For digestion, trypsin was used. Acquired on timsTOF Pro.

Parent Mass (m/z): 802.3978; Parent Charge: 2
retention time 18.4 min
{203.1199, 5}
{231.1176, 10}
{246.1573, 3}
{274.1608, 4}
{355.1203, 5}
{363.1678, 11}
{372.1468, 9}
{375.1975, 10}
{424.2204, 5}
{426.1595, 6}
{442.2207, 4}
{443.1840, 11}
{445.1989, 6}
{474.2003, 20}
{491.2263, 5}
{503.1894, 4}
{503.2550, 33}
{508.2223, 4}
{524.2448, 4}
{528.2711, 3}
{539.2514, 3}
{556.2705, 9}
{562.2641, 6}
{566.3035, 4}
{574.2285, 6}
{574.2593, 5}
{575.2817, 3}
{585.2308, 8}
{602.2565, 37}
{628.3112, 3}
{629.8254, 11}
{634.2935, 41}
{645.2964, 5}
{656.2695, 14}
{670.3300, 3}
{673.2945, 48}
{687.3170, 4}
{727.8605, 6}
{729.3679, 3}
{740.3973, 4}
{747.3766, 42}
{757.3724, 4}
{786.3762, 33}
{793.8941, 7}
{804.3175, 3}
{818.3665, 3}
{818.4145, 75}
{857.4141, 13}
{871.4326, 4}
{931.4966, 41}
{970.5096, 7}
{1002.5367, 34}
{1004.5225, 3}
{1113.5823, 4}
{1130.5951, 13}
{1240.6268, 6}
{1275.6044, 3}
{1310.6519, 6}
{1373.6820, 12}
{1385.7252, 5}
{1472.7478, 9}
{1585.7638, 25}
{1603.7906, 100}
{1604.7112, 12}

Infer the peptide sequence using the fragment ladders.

Precursor m/z 802.3978 at 2+ works out to 1602.781 Da neutral mass.

The y series is read from the C-terminus and starts from water plus a proton (19.018):
y2 246.1573: +227.1395 = possibly A + R, or L/I + N, or Q + V
y3 375.1975: +129.0402 = E
y4 503.2550: +128.0575 = Q
y5 634.2935: +131.0385 = M
y6 747.3766: +113.0831 = L/I
y7 818.4145: +71.0379 = A
y8 931.4966: +113.0821 = L/I
y9 1002.5367: +71.0401 = A
y10 1130.5951: +128.0584 = Q
y12 1373.6820: +243.0869 = possibly D + Q, or E + N, or G + W
y13 1472.7478: +99.0658 = V
End of the y ladder to MH+: 131.04 = M

Here is the b series, read from the N-terminus and starting from a proton (1.007):
b2 231.1176: +230.1103 = possibly M + V
b4 474.2003: +243.0827 = possibly D + Q, or E + N, or G + W
b5 602.2565: +128.0562 = Q
b6 673.2945: +71.0380 = A
b7 786.3762: +113.0817 = L/I
b8 857.4141: +71.0379 = A
b9 970.5096: +113.0955 = L/I

What the steps support is MV[gap 243.0827]QALALMQE[gap 227.1395]; they leave the rest open. L = Leu or Ile.

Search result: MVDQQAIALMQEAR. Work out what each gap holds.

DQ weighs 243.086, for the gap of 243.0827.
AR weighs 227.138, for the gap of 227.1395.
Total: 1602.786 Da calculated, 1602.781 Da from the precursor.

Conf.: 0.99
Marked peaks: {"1603.7906": "precursor", "818.4145": "y7", "673.2945": "b6", "747.3766": "y6", "634.2935": "y5", "931.4966": "y8", "602.2565": "b5", "1002.5367": "y9", "503.2550": "y4", "786.3762": "b7", "474.2003": "b4", "656.2695": "b6-NH3", "857.4141": "b8", "1130.5951": "y10", "1373.6820": "y12", "443.1840": "DQQA internal", "629.8254": "y11^2+", "231.1176": "b2", "375.1975": "y3", "372.1468": "DQQ internal", "1472.7478": "y13", "585.2308": "b5-NH3", "970.5096": "b9", "793.8941": "precursor-NH3^2+", "1240.6268": "y11-H2O", "574.2593": "a5", "203.1199": "a2", "645.2964": "a6", "1113.5823": "y10-NH3", "246.1573": "y2", "729.3679": "y6-H2O"}